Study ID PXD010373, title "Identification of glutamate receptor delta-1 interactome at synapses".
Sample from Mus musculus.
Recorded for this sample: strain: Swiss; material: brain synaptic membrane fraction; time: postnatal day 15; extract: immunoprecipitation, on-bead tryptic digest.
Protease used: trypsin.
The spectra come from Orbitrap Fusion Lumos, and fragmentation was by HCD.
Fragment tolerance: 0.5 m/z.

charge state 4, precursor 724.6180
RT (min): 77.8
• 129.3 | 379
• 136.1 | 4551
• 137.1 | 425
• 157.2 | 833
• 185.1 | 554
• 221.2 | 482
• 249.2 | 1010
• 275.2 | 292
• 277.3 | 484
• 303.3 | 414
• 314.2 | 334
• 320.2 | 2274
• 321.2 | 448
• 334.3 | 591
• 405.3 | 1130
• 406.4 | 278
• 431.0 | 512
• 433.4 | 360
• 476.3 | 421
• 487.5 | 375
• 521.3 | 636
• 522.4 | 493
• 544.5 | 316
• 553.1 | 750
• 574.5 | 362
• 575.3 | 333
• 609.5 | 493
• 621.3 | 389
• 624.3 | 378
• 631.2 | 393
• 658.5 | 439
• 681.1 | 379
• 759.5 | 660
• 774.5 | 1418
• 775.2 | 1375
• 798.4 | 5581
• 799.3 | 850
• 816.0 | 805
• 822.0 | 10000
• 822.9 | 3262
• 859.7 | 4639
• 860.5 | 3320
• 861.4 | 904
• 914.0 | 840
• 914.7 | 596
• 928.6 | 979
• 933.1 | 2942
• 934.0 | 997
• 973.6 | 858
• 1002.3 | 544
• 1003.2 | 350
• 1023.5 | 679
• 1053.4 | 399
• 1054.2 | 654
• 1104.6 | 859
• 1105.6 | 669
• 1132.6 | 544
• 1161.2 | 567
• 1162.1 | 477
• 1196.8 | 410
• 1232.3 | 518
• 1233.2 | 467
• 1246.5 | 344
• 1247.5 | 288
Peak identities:
303.3  y2
544.5  y4
658.5  y5
759.5  y6
973.6  y8
487.5  y8(2+)
1104.6  y9
609.5  y10(2+)
928.6  y16(2+)
1002.3  y17(2+)
1161.2  y20(2+)
774.5  y20(3+)
1196.8  y21(2+)
798.4  y21(3+)
822.0  y22(3+)
914.0  y24(3+)
933.1  y25(3+)
157.2  b2
320.2  b3
433.4  b4
1023.5  b10-NH3
405.3  a4
476.3  a5
859.7  y23(3+) or y15(2+)
136.1  imm. Y
1105.6  y9 iso1
Proposed sequence: VGYLAASQCFHEGTDVIMLTTNQIRK
Confidence: near certain
Modified residues: none
Theoretical neutral mass: 2894.4419 Da
Error: +0.3 ppm
Intensity explained: 62%
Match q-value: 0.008
Source protein: AP-3 complex subunit delta-1 (Ap3d1, O54774)
Protein's organism: Mus musculus